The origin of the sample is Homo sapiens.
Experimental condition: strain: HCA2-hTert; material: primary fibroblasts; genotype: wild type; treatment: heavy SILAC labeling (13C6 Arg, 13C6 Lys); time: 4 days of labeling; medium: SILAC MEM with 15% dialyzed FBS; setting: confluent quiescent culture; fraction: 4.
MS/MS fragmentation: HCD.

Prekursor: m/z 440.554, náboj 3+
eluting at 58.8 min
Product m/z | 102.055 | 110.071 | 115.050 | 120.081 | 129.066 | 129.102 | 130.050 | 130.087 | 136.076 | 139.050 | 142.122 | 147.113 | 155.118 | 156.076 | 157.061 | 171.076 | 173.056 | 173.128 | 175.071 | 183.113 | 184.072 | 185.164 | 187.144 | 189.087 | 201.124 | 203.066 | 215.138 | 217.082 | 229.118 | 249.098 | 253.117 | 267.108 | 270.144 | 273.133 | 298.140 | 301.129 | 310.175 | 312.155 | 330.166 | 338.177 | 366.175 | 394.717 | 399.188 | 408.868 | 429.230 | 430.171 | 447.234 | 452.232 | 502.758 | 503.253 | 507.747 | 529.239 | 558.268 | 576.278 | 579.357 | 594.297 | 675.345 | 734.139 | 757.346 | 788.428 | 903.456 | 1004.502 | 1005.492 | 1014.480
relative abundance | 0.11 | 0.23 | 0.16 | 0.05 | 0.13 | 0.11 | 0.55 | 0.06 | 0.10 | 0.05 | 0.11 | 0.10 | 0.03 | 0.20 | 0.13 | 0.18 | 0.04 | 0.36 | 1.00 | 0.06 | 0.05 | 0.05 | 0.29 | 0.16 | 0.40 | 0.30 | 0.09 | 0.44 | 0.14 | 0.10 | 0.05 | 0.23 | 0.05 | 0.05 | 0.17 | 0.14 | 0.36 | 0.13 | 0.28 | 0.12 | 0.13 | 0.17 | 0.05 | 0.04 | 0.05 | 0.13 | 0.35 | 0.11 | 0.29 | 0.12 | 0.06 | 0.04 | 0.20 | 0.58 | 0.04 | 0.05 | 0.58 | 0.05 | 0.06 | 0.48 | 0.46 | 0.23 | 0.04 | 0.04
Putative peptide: DSLTDLVEHYK (high)
Mods: none
Calculated mass: 1318.6405 Da
Bond coverage: 9 of 10
Protein match: Tyrosine-protein phosphatase non-receptor type 11 (PTPN11, Q06124)
Residues: 188-198
Order taken from the database: D1-S2
Peak assignments:
* 147.113 = y1
* 310.175 = y2
* 447.234 = y3
* 576.278 = y4
* 675.345 = y5
* 338.177 = y5 2+
* 788.428 = y6
* 394.717 = y6 2+
* 903.456 = y7
* 452.232 = y7 2+
* 1004.502 = y8
* 502.758 = y8 2+
* 203.066 = b2
* 129.102 = y1-H2O
* 130.087 = y1-NH3
* 558.268 = y4-H2O
* 594.297 = y10-NH3 2+
* 298.140 = b3-H2O
* 399.188 = b4-H2O
* 175.071 = a2
* 173.128 = SL-CO internal
* 183.113 = SL-H2O internal
* 187.144 = LT-CO internal
* 189.087 = TD-CO internal
* 201.124 = SL internal
* 215.138 = LT internal
* 217.082 = TD internal
* 229.118 = DL internal
* 249.098 = EH-H2O internal
* 267.108 = EH internal
* 273.133 = HY-CO internal
* 301.129 = HY internal
* 312.155 = LTD-H2O internal
* 330.166 = LTD internal
* 366.175 = VEH internal
* 430.171 = EHY internal
* 529.239 = VEHY internal
* 102.055 = immonium E
* 110.071 = immonium H
* 136.076 = immonium Y